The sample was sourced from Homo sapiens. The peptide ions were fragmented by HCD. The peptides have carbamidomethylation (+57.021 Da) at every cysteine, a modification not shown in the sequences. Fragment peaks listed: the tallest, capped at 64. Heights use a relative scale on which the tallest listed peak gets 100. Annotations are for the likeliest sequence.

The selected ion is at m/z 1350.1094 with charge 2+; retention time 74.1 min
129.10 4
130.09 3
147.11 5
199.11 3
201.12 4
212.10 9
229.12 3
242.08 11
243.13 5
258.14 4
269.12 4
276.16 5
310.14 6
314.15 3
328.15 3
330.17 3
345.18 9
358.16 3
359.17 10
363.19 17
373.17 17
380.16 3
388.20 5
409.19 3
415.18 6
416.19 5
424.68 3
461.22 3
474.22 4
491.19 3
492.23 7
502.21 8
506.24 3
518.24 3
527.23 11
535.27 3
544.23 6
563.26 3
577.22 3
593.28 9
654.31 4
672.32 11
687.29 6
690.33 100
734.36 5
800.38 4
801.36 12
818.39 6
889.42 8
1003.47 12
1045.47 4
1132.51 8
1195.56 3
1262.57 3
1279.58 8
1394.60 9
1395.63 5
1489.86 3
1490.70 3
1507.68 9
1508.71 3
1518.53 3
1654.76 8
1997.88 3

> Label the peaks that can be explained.
y_1-H2O at 129.10, y_1-NH3 at 130.09, y_1 at 147.11, int(PT) at 199.11, int(DL-CO) at 201.12, int(PN) at 212.10, int(DL) at 229.12, b_2-H2O at 242.08, int(LE) at 243.13, y_2-H2O at 258.14, int(GPN) at 269.12, y_2 at 276.16, int(PTE-H2O) at 310.14, int(NAQ) at 314.15, int(PTE) at 328.15, a_3 at 345.18, int(DLE) at 358.16, int(PNF) at 359.17, y_3 at 363.19, b_3 at 373.17, int(NFF) at 409.19, int(PTES) at 415.18, int(GPNF) at 416.19, y_4-H2O at 474.22, y_4 at 492.23, b_4 at 502.21, int(PNFF) at 506.24, int(PTESE) at 544.23, y_5 at 593.28, y_6-H2O at 672.32, b_6 at 687.29, y_6 at 690.33, int(PNFFLD) at 734.36, y_7-H2O at 800.38, y_7-NH3 at 801.36, y_7 at 818.39, y_8 at 889.42, y_9 at 1003.47, y_10 at 1132.51, y_11 at 1279.58, y_12 at 1394.60, y_13 at 1507.68, y_14 at 1654.76

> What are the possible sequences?
[Carbamyl]-TDLEQGPNFFLDFENAQPTESEK (confidence 99%)